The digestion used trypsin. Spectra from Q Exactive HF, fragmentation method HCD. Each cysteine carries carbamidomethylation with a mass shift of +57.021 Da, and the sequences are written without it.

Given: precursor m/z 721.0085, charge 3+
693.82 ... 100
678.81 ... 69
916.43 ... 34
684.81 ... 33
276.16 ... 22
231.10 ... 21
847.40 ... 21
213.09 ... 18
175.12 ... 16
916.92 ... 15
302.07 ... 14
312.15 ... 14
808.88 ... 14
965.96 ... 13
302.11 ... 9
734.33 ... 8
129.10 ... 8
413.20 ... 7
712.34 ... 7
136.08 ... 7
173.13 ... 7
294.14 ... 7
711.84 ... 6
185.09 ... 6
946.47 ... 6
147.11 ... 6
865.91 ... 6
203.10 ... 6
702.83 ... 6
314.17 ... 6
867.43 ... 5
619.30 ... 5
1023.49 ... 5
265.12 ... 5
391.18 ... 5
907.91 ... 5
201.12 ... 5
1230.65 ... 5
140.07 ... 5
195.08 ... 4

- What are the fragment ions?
  147.11 y1 +K, 276.16 y2 +E, 391.18 y3 +D, 619.30 y5 +DI, 734.33 y6 +D, 847.40 y7 +L, 946.47 y8 +V, 808.88 y13²⁺, 865.91 y14²⁺ +N, 916.43 y15²⁺ +T, 965.96 y16²⁺ +V, 231.10 b2 +ET, 129.10 y1-H2O, 907.91 y15-NH3²⁺, 213.09 b2-H2O, 312.15 b3-H2O, 413.20 b4-H2O, 203.10 a2, 136.08 imm(Y)

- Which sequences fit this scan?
  ETVTNNYQHQVLDDIDEK, probability 99%